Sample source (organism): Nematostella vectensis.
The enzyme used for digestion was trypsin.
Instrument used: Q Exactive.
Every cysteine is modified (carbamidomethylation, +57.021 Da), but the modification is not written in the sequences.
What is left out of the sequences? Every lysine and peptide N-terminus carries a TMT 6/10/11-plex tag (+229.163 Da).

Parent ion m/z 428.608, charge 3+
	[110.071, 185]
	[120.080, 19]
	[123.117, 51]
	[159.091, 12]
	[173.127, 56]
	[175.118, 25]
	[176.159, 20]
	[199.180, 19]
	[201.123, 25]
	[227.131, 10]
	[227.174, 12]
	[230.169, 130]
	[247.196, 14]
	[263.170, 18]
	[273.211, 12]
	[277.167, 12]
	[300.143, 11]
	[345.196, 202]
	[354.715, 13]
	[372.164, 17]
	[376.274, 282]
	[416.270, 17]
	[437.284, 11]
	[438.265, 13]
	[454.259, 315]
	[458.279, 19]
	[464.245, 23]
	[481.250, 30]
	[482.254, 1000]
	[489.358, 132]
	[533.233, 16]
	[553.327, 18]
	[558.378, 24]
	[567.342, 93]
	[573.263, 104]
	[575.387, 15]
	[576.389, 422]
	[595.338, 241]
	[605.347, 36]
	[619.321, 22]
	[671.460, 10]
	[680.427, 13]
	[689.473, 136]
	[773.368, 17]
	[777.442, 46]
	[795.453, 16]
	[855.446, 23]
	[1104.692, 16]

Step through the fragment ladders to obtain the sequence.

For precursor m/z 428.608 and charge 3+: neutral mass 1282.802 Da.

y ions: C-terminus first, starting mass water plus a proton (19.018):
y1 376.274: +357.256 = K(+229.16)
y2 489.358: +113.084 = L/I
y3 576.389: +87.031 = S
y4 689.473: +113.084 = L/I
The whole peptide (MH+) lies 594.34 above the last y ion, matching a gap of unknown composition

b series read N-terminus first; origin at a proton (1.007):
b1 345.196: +344.189 = D with the terminal +229.16
b2 482.254: +137.058 = H
b3 595.338: +113.084 = L/I
b5 795.453: +200.115 = possibly L/I + S, or T + V (order not shown)
Beyond the last b ion, up to the whole peptide (MH+, less water): 470.35 = possibly K(+229.16) + L/I (order not shown)

Sequence matched: DHLLSLK (theoretical mass 1282.801 Da). The steps do not tell L from I, so the letters chosen there are not shown by the ladders.

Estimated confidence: 99%
Fragment annotation: 110.071: immonium H, 173.127: internal LS-CO, 199.180: internal LL-CO, 201.123: internal LS, 227.174: internal LL, 230.169: whole tag, 345.196: b1, 354.715: b4++, 376.274: y1, 454.259: a2, 464.245: b2-H2O, 482.254: b2, 489.358: y2, 558.378: y3-H2O, 567.342: a3, 576.389: y3, 595.338: b3, 671.460: y4-H2O, 689.473: y4, 777.442: b5-H2O, 795.453: b5